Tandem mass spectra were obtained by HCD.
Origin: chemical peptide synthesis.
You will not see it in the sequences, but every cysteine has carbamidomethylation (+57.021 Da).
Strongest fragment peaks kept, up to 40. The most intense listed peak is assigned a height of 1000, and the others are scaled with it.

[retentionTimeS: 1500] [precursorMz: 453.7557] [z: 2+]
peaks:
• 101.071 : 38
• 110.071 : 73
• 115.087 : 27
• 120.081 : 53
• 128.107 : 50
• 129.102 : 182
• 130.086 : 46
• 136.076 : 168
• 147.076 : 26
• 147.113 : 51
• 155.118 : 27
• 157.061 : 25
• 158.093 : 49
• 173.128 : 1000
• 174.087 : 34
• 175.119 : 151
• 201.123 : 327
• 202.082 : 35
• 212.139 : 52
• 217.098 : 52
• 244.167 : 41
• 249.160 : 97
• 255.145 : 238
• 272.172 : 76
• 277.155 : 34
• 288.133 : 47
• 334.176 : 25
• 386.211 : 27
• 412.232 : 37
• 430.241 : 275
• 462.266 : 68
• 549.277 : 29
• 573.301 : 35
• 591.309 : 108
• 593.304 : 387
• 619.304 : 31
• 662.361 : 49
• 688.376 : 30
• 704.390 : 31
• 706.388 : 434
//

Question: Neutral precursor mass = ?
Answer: M = (m/z − 1.00728) × 2 = 905.497 Da.

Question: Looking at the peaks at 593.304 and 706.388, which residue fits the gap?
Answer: The interval measures 113.084 and matches leucine or isoleucine (L/I), residue mass 113.084.

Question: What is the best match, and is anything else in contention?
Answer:
- TVLYGTPR, 99%

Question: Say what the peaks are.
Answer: {"175.119": "y1", "272.172": "y2", "430.241": "y4", "593.304": "y5", "706.388": "y6", "201.123": "b2", "158.093": "y1-NH3", "255.145": "y2-NH3", "412.232": "y4-H2O", "688.376": "y6-H2O", "173.128": "a2", "249.160": "int. LY-CO", "277.155": "int. LY", "334.176": "int. LYG", "136.076": "Imm-Y"}

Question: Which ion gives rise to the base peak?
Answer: m/z 173.128: a2, the first 2 residues (TV), charge 1+, minus CO.

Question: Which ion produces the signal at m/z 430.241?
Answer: The ion observed at m/z 430.241 is y4. It represents the last 4 residues (GTPR), charge 1+.